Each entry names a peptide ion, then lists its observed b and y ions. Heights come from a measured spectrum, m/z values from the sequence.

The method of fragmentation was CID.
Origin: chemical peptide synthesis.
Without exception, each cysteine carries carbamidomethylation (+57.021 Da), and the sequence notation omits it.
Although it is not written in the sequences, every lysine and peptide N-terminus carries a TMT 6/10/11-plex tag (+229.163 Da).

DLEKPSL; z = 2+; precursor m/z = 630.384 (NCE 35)
316.187, 5 (y3)
345.197, 39 (b1)
458.281, 31 (b2)
472.794, 100 (b4++)
521.321, 6 (b5++)
564.837, 21 (b6++)
587.324, 48 (b3)
673.445, 42 (y4)
802.487, 16 (y5)
915.571, 31 (y6)
944.582, 11 (b4)

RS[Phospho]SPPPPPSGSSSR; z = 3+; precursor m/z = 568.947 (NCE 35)
175.119, 2 (y1)
193.639, 2 (b1++)
247.122, 1 (y5++)
262.151, 5 (y2)
277.138, 3 (b2++)
320.654, 9 (b3++)
339.164, 6 (y7++)
369.181, 38 (b4++)
386.271, 4 (b1)
387.691, 24 (y8++)
417.707, 46 (b5++)
436.215, 30 (y4)
466.234, 32 (b6++)
484.743, 46 (y10++)
493.237, 3 (y5)
514.760, 15 (b7++)
533.270, 100 (y11++)
553.270, 10 (b2)
576.786, 3 (y12++)
580.269, 4 (y6)
606.802, 3 (b9++)
635.313, 1 (b10++)
640.302, 15 (b3)
660.285, 1 (y13++)
677.321, 38 (y7)
737.354, 6 (b4)
765.861, 3 (b13++)
774.374, 54 (y8)
834.407, 3 (b5)
871.427, 39 (y9)
931.460, 1 (b6)
968.480, 13 (y10)
1065.532, 5 (y11)
1152.564, 1 (y12)

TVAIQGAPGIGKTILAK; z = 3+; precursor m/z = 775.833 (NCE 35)
331.218, 13 (b1)
376.276, 20 (y1)
430.286, 19 (b2)
447.313, 19 (y2)
501.323, 41 (b3)
560.397, 26 (y3)
566.397, 7 (y6++)
594.908, 25 (y7++)
614.407, 30 (b4)
651.450, 7 (y8++)
673.481, 15 (y4)
679.960, 4 (y9++)
728.487, 100 (y10++)
742.466, 37 (b5)
764.005, 27 (y11++)
792.516, 34 (y12++)
799.488, 15 (b6)
827.009, 25 (b13++)
856.545, 28 (y13++)
870.525, 51 (b7)
883.551, 32 (b14++)
913.087, 47 (y14++)
940.093, 30 (b15++)
948.606, 34 (y15++)
967.577, 3 (b8)
975.611, 26 (b16++)
998.140, 31 (y16++)
1024.599, 4 (b9)
1131.786, 2 (y6)
1137.683, 5 (b10)
1188.808, 10 (y7)
1194.704, 2 (b11)
1301.892, 3 (y8)
1358.914, 2 (y9)
1455.966, 11 (y10)
1584.025, 2 (y12)

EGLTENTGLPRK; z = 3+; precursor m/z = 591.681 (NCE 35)
188.642, 2 (y1++)
359.213, 14 (b1)
371.760, 3 (y4++)
376.276, 18 (y1)
400.271, 7 (y5++)
416.234, 7 (b2)
450.795, 8 (y6++)
507.816, 96 (y7++)
529.318, 16 (b3)
532.377, 1 (y2)
622.862, 10 (y9++)
629.430, 8 (y3)
630.366, 14 (b4)
679.404, 8 (y10++)
699.383, 8 (b11++)
707.914, 100 (y11++)
742.514, 3 (y4)
759.409, 30 (b5)
799.535, 24 (y5)
873.452, 7 (b6)
900.583, 2 (y6)
974.499, 2 (b7)
1014.626, 3 (y7)
1031.521, 13 (b8)
1143.668, 1 (y8)
1144.605, 8 (b9)
1244.716, 1 (y9)

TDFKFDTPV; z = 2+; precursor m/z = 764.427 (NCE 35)
446.245, 8 (b2)
475.789, 2 (b4++)
549.323, 2 (b5++)
606.837, 100 (b6++)
657.361, 21 (b7++)
705.887, 1 (b8++)
1082.608, 6 (y7)
1212.667, 2 (b6)
1313.714, 1 (b7)

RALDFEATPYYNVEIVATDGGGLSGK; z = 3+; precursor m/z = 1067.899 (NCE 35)
376.276, 7 (y1)
433.297, 13 (y2)
481.269, 2 (b6++)
520.329, 28 (y3)
546.298, 3 (y10++)
567.311, 2 (b8++)
633.413, 10 (y4)
652.375, 2 (y12++)
685.419, 22 (b4)
690.435, 13 (y5)
697.369, 3 (b10++)
716.896, 3 (y13++)
747.456, 18 (y6)
766.430, 3 (y14++)
778.901, 5 (b11++)
804.478, 57 (y7)
823.452, 3 (y15++)
832.488, 3 (b5)
835.922, 18 (b12++)
885.457, 30 (b13++)
904.983, 2 (y16++)
919.505, 33 (y8)
949.978, 92 (b14++)
961.530, 8 (b6)
986.515, 5 (y17++)
1006.520, 97 (b15++)
1020.552, 45 (y9)
1032.568, 28 (b7)
1035.041, 23 (y18++)
1056.054, 37 (b16++)
1085.565, 3 (y19++)
1091.589, 100 (y10)
1133.615, 28 (b8)
1142.097, 33 (b18++)
1190.658, 47 (y11)
1199.610, 98 (b19++)
1228.121, 27 (b20++)
1256.631, 28 (b21++)
1259.139, 5 (y22++)
1285.142, 33 (b22++)
1303.742, 12 (y12)
1341.684, 38 (b23++)
1385.200, 38 (b24++)
1393.731, 3 (b10)
1408.713, 2 (y25++)
1413.711, 10 (b25++)
1432.785, 15 (y13)
1531.853, 3 (y14)
1556.795, 3 (b11)
1645.896, 5 (y15)
1670.838, 2 (b12)
1769.906, 3 (b13)
1898.949, 3 (b14)

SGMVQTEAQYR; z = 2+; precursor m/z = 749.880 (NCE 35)
317.202, 13 (b1)
338.182, 7 (y2)
374.224, 17 (b2)
448.217, 2 (y7++)
466.241, 5 (y3)
505.264, 53 (b3)
537.278, 100 (y4)
604.333, 50 (b4)
666.321, 12 (y5)
732.391, 55 (b5)
767.368, 23 (y6)
833.439, 23 (b6)
895.427, 37 (y7)
962.481, 87 (b7)
994.495, 37 (y8)
1033.519, 32 (b8)
1125.536, 12 (y9)
1161.577, 40 (b9)
1182.557, 35 (y10)
1324.641, 20 (b10)

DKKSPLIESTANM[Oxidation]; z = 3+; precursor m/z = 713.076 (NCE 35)
280.096, 9 (y2)
345.197, 11 (b1)
351.133, 3 (y3)
452.181, 2 (y4)
530.360, 5 (b3++)
539.213, 5 (y5)
573.876, 9 (b4++)
622.403, 2 (b5++)
668.256, 6 (y6)
678.945, 17 (b6++)
702.455, 2 (b2)
735.487, 36 (b7++)
800.008, 56 (b8++)
843.524, 27 (b9++)
894.048, 27 (b10++)
894.424, 18 (y8)
897.016, 15 (y12++)
929.566, 100 (b11++)
986.588, 98 (b12++)
991.477, 11 (y9)
1243.798, 3 (b5)

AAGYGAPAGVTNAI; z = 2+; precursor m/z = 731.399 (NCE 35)
301.207, 7 (b1)
372.244, 7 (b2)
418.230, 22 (y4)
574.320, 11 (y6)
592.329, 19 (b4)
649.351, 7 (b5)
720.388, 100 (b6)
742.409, 70 (y8)
813.446, 7 (y9)
870.468, 15 (y10)
888.478, 26 (b8)
945.499, 7 (b9)
1044.568, 67 (b10)
1090.553, 4 (y12)
1145.615, 15 (b11)

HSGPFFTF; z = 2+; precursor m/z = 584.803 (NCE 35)
267.134, 26 (y2)
367.229, 8 (b1)
378.206, 46 (b5++)
414.202, 5 (y3)
451.740, 100 (b6++)
454.261, 8 (b2)
502.264, 90 (b7++)
511.283, 23 (b3)
561.271, 5 (y4)
658.324, 5 (y5)
715.345, 3 (y6)
755.404, 33 (b5)
802.377, 5 (y7)
902.472, 51 (b6)

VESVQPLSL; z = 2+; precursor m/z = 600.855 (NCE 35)
219.134, 5 (y2)
429.271, 64 (y4)
545.313, 3 (b3)
557.329, 9 (y5)
644.382, 7 (b4)
772.440, 100 (b5)
982.577, 16 (b7)

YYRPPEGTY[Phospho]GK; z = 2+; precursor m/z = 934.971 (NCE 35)
376.276, 13 (y1)
393.234, 15 (b1)
433.297, 6 (y2)
530.749, 2 (y7++)
556.297, 15 (b2)
579.276, 2 (y8++)
597.311, 2 (b8++)
657.326, 4 (y9++)
676.327, 13 (y3)
712.398, 100 (b3)
718.826, 2 (b9++)
738.858, 14 (y10++)
747.337, 2 (b10++)
777.375, 5 (y4)
809.451, 5 (b4)
834.396, 65 (y5)
906.503, 3 (b5)
963.439, 3 (y6)
1035.546, 91 (b6)
1060.491, 21 (y7)
1092.568, 5 (b7)
1157.544, 73 (y8)
1193.615, 3 (b8)
1313.645, 6 (y9)
1436.645, 2 (b9)
1476.709, 7 (y10)
1493.666, 4 (b10)